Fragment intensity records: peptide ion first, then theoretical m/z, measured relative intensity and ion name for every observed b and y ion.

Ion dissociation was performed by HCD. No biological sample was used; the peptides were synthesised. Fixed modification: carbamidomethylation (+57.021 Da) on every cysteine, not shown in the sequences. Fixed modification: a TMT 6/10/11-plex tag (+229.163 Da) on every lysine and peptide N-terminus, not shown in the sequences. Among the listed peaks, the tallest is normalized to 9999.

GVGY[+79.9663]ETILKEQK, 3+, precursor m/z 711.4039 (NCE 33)
287.192 (rel. 3601) b1+
376.276 (rel. 5497) y1+
386.260 (rel. 5297) b2+
443.282 (rel. 1600) b3+
495.821 (rel. 7997) y4++
504.334 (rel. 5400) y2+
552.363 (rel. 9999) y5++
608.905 (rel. 3899) y6++
633.377 (rel. 6201) y3+
659.429 (rel. 3100) y7++
686.311 (rel. 1300) b4+
750.417 (rel. 5800) b9++
814.939 (rel. 5800) b10++
873.976 (rel. 6498) y10++
878.968 (rel. 3798) b11++
916.401 (rel. 1300) b6+
923.510 (rel. 3401) y11++
1029.486 (rel. 1999) b7+
1103.719 (rel. 1500) y5+
1142.570 (rel. 1999) b8+

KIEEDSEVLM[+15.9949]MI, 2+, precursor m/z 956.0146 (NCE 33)
263.142 (rel. 500) y2+
410.178 (rel. 1100) y3+
523.262 (rel. 200) y4+
580.832 (rel. 300) b6++
587.428 (rel. 500) b1+
622.330 (rel. 100) y5+
645.353 (rel. 6498) b7++
694.887 (rel. 9999) b8++
700.512 (rel. 100) b2+
751.429 (rel. 8798) b9++
824.947 (rel. 5600) b10++
829.555 (rel. 300) b3+
890.467 (rel. 900) b11++
958.597 (rel. 200) b4+
1073.624 (rel. 800) b5+
1160.656 (rel. 200) b6+
1289.699 (rel. 1600) b7+
1388.767 (rel. 1400) b8+
1501.851 (rel. 800) b9+

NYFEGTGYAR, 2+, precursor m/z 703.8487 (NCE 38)
175.119 (rel. 9999) y1+
246.156 (rel. 3200) y2+
344.213 (rel. 6000) b1+
466.241 (rel. 900) y4+
507.276 (rel. 3000) b2+
624.310 (rel. 4199) y6+
654.345 (rel. 2600) b3+
753.353 (rel. 1100) y7+
783.387 (rel. 2500) b4+
840.409 (rel. 1300) b5+
900.421 (rel. 2099) y8+
941.457 (rel. 700) b6+
998.478 (rel. 3401) b7+
1063.484 (rel. 1899) y9+
1161.541 (rel. 1500) b8+
1232.578 (rel. 1300) b9+

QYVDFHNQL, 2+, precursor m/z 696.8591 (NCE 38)
260.160 (rel. 100) y2+
358.229 (rel. 1500) b1+
374.203 (rel. 200) y3+
510.261 (rel. 1700) b6++
511.262 (rel. 400) y4+
521.292 (rel. 1600) b2+
567.282 (rel. 2500) b7++
620.361 (rel. 1100) b3+
631.312 (rel. 300) b8++
658.331 (rel. 200) y5+
735.387 (rel. 9999) b4+
882.456 (rel. 6098) b5+
1019.515 (rel. 400) b6+
1133.558 (rel. 100) b7+